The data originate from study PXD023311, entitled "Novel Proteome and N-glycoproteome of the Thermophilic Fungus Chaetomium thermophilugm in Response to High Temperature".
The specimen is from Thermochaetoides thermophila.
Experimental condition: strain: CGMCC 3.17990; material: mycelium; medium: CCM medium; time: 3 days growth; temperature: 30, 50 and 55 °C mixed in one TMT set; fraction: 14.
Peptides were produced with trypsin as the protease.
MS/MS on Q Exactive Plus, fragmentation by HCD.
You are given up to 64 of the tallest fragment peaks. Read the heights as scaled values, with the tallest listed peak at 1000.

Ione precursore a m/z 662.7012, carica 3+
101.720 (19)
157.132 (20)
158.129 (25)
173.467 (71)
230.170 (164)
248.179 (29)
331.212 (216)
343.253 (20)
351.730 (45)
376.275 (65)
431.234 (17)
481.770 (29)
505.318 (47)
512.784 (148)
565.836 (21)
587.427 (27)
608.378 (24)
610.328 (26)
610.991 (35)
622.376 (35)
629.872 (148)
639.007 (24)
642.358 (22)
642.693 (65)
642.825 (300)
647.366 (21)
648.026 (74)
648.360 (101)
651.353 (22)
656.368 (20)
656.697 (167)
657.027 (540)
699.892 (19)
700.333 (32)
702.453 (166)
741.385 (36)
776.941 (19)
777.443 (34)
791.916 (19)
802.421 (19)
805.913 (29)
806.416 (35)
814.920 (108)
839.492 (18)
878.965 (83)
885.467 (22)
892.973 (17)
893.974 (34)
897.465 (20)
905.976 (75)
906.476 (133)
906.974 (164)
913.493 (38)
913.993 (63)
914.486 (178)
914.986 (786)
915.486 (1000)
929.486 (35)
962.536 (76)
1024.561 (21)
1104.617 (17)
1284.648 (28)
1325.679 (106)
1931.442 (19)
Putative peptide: [+229.1629]-K[+229.1629]DMEFTDREK[+229.1629]
Confidence in the match: confident, 99%
PTMs: a TMT 6/10/11-plex tag on the N-terminus, a TMT 6/10/11-plex tag on K1 and a TMT 6/10/11-plex tag on K10 | Molecular formula: C78[13C]12H147N18[15N]3O26S | Explained intensity: 37% | Backbone bonds with an ion: 6 of 9 | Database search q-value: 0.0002 | From protein: coproporphyrinogen oxidase (CTHT_0005000, G0RY10) | Taxon: Chaetomium thermophilum
Labelled peaks: 657.027 precursor-NH3(3+), 642.825 y8(2+), 331.212 y3(2+), 656.697 precursor-H2O(3+), 702.453 b2, 230.170 tag ion, 512.784 y6(2+), 1325.679 b7, 962.536 b4, 376.275 y1, 505.318 y2, 351.730 b2(2+), 806.416 b9(2+) iso1, 700.333 y9(2+), 481.770 b4(2+), 805.913 b9(2+), 1284.648 y8, 587.427 b1, 1024.561 y6